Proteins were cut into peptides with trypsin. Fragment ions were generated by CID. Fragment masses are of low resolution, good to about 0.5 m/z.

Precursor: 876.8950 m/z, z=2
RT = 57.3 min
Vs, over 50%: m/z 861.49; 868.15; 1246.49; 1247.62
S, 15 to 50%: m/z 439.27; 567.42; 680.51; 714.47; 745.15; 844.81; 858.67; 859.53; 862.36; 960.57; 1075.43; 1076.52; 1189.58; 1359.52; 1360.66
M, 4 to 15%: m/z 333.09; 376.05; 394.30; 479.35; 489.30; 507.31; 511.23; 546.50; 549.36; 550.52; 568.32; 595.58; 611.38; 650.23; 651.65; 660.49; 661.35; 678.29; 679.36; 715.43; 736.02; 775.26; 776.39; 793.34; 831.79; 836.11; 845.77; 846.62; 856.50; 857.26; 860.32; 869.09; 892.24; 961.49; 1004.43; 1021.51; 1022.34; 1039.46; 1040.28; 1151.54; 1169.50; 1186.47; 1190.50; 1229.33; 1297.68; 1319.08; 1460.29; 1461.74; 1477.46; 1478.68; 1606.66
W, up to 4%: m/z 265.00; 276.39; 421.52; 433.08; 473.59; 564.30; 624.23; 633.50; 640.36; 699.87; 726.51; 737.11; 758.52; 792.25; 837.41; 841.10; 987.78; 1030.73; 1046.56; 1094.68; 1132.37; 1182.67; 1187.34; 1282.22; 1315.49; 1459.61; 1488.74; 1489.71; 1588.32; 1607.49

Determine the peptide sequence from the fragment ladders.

Since the precursor at m/z 876.8950 has charge 2+, its neutral mass is 1751.775 Da.

y fragments, read from the C-terminus, starting with one water and one proton (19.018):
y2 276.39: +257.37 = maybe A + W, or E + K/Q, or R + T; order not shown
y3 439.27: +162.88 = Y
y4 567.42: +128.15 = K/Q
y5 714.47: +147.05 = perhaps F, or M(+15.99)
y6 861.49: +147.02 = F
y7 960.57: +99.08 = V
y8 1075.43: +114.86 = D
y9 1189.58: +114.15 = N
y10 1246.49: +56.91 = G
y11 1359.52: +113.03 = L/I
y12 1488.74: +129.22 = E
The gap from the last y ion to the whole peptide (MH+) is 264.04, which corresponds to maybe T + Y; order not shown

b ions read from the N-terminal end; the starting point is a proton (1.007):
b 394.30: +393.29 = unidentified residues
b 507.31: +113.01 = L/I
b 564.30: +56.99 = G
b 678.29: +113.99 = N
b 793.34: +115.05 = D
b 1039.46: +246.12 = maybe D + M, or F + V, or M(+15.99) + V; order not shown
b 1186.47: +147.01 = perhaps F, or M(+15.99)
b 1606.66: +420.19 = unidentified residues
Interval from the last b ion to the full peptide (MH+ less H2O): 128.11 = K/Q

From b 1606.66, y 276.39 and the neutral mass: 129.26 = E

Putting the steps together: <gap 264.04>ELGNDVF<gap 147.01>(K/Q)YE(K/Q). This is not a full sequence. Mass does not tell L from I, so L stands for either.

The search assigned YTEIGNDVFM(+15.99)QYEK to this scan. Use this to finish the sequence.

264.04 Da is YT, whose residues add up to 264.111.
147.01 Da is M(+15.99), whose residues add up to 147.035.
The whole peptide comes to 1751.771 Da, against 1751.775 measured.

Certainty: 0.99
Peak identities: {"y2": 276.39, "y3": 439.27, "y4": 567.42, "y5": 714.47, "y6": 861.49, "y7": 960.57, "y8": 1075.43, "y9": 1189.58, "y10": 1246.49, "y11": 1359.52, "y11(2+)": 680.51, "y12": 1488.74, "y12(2+)": 745.15, "b3": 394.30, "b4": 507.31, "b5": 564.30, "b6": 678.29, "b7": 793.34, "b9": 1039.46, "b10": 1186.47, "b13": 1606.66, "y4-18": 549.36, "y12-18(2+)": 736.02, "b4-18": 489.30, "b5-18": 546.50, "b6-18": 660.49, "b7-18": 775.26, "b7-17": 776.39, "b9-18": 1021.51, "b10-17": 1169.50, "b11-17": 1297.68, "b12-18": 1459.61, "a4": 479.35, "precursor-18(2+)": 868.15, "y5 13C": 715.43, "y6 13C": 862.36, "y7 13C": 961.49, "b9 13C": 1040.28, "b10 13C": 1187.34, "y9 13C": 1190.50, "y10 13C": 1247.62, "y11 13C": 1360.66, "y12 13C": 1489.71, "b13 13C": 1607.49}